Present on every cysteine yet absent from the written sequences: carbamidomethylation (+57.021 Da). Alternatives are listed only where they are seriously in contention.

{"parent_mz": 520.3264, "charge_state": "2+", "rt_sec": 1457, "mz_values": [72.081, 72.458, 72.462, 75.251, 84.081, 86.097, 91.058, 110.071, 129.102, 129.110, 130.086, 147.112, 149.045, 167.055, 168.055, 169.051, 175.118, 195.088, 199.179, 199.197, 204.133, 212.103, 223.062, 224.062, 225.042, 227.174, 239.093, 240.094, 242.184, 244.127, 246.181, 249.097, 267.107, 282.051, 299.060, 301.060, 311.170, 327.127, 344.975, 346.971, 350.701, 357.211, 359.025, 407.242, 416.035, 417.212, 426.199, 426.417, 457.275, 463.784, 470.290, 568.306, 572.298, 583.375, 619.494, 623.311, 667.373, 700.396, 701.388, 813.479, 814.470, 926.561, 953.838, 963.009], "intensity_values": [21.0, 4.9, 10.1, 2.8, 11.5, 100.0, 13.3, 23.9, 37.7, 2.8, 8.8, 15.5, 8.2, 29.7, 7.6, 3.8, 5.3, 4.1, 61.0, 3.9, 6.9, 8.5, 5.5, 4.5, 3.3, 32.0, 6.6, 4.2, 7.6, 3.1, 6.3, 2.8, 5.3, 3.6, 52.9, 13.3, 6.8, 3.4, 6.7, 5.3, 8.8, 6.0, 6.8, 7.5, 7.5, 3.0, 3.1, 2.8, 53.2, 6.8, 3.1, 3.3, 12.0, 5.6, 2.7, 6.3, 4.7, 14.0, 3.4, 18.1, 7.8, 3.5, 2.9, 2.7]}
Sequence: ILLKDPNVK, firm
Modifications: none
Formula: C48H86N12O13
Monoisotopic mass: 1038.6437 Da
Mass error: -5.3 ppm
Bonds covered: 7 of 8
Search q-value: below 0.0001
Species: Nitrospira moscoviensis
Precursor neutral mass: 1038.638 Da
Stretches of unproven order: P6-N7
Assignments: 72.08 (imm V) | 84.08 (imm K-NH3) | 86.10 (imm L/I) | 129.10 (y1-H2O) | 130.09 (y1-NH3) | 147.11 (y1) | 199.18 (a2) | 212.10 (PN internal) | 227.17 (b2) | 242.18 (LK internal) | 244.13 (KD internal) | 246.18 (y2) | 311.17 (PNV internal) | 327.13 (DPN internal) | 350.70 (y6++) | 357.21 (LKD internal) | 407.24 (y7++) | 426.20 (DPNV internal) | 457.28 (y4) | 463.78 (y8++) | 572.30 (y5) | 583.38 (b5) | 700.40 (y6) | 813.48 (y7) | 926.56 (y8)

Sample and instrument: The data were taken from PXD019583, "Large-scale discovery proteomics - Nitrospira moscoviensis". Sampled organism(s): Nitrospira moscoviensis. Sample conditions: run type: fraction series; strain: M-1; genome: NZ_CP011801.1; material: cells; medium: NOB mineral salts medium with nitrite; setting: membrane bioreactor, steady state; extract: soluble protein fraction, high pH reversed-phase fractionated; fraction: high pH fraction 8. The protease used was trypsin. The instrument used was Q Exactive.